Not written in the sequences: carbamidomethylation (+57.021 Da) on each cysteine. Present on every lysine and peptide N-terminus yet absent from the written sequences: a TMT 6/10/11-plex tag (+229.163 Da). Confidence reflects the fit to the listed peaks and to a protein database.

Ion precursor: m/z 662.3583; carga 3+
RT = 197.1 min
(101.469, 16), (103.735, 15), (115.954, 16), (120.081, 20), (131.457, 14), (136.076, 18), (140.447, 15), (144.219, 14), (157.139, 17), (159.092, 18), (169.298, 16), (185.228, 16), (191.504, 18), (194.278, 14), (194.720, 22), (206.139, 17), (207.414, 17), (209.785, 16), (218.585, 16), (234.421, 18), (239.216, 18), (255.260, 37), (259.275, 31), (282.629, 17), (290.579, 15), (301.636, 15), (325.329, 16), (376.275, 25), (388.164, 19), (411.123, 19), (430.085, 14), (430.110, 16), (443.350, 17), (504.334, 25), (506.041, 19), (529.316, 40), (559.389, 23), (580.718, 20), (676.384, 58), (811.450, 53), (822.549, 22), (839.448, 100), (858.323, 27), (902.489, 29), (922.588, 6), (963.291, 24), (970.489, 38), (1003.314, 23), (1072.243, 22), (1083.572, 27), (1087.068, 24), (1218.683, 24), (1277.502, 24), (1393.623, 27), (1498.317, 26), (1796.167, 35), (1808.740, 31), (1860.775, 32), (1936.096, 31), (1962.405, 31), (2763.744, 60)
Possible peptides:
- GIEFYMIPDWQK | 99%
Mods: only the fixed ones
Formula: C89[13C]8H143N17[15N]2O23S
Monoisotopic mass: 1984.0534 Da
Precursor error: -0.2 ppm
Neutral mass: 1984.053 Da
Order not shown by the fragments: G1-E3, P8-W10
Fragment assignments:
(101.469, 16) "?", (103.735, 15) "?", (115.954, 16) "?", (120.081, 20) "F immonium", (131.457, 14) "?", (136.076, 18) "Y immonium", (140.447, 15) "?", (144.219, 14) "?", (157.139, 17) "?", (159.092, 18) "W immonium", (169.298, 16) "?", (185.228, 16) "?", (191.504, 18) "?", (194.278, 14) "?", (194.720, 22) "?", (206.139, 17) "?", (207.414, 17) "?", (209.785, 16) "?", (218.585, 16) "?", (234.421, 18) "?", (239.216, 18) "?", (255.260, 37) "?", (259.275, 31) "?", (282.629, 17) "?", (290.579, 15) "?", (301.636, 15) "?", (325.329, 16) "?", (376.275, 25) "y1", (388.164, 19) "?", (411.123, 19) "?", (430.085, 14) "?", (430.110, 16) "?", (443.350, 17) "?", (504.334, 25) "y2", (506.041, 19) "?", (529.316, 40) "b3", (559.389, 23) "?", (580.718, 20) "?", (676.384, 58) "b4", (811.450, 53) "a5", (822.549, 22) "?", (839.448, 100) "b5", (858.323, 27) "?", (902.489, 29) "y5", (922.588, 6) "?", (963.291, 24) "?", (970.489, 38) "b6", (1003.314, 23) "?", (1072.243, 22) "?", (1083.572, 27) "b7", (1087.068, 24) "?", (1218.683, 24) "?", (1277.502, 24) "?", (1393.623, 27) "?", (1498.317, 26) "?", (1796.167, 35) "?", (1808.740, 31) "?", (1860.775, 32) "?", (1936.096, 31) "?", (1962.405, 31) "?", (2763.744, 60) "?"

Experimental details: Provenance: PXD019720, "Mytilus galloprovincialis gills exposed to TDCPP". The material is from Mytilus galloprovincialis. Experimental condition: run type: fraction series; material: gills; mixed conditions: control, solvent control (acetone) and TDCPP 10 µg/L at 7 and 28 days; extract: high pH reversed-phase peptide fraction; fraction: fraction 7. Protease used: trypsin. Run on LTQ Orbitrap Elite.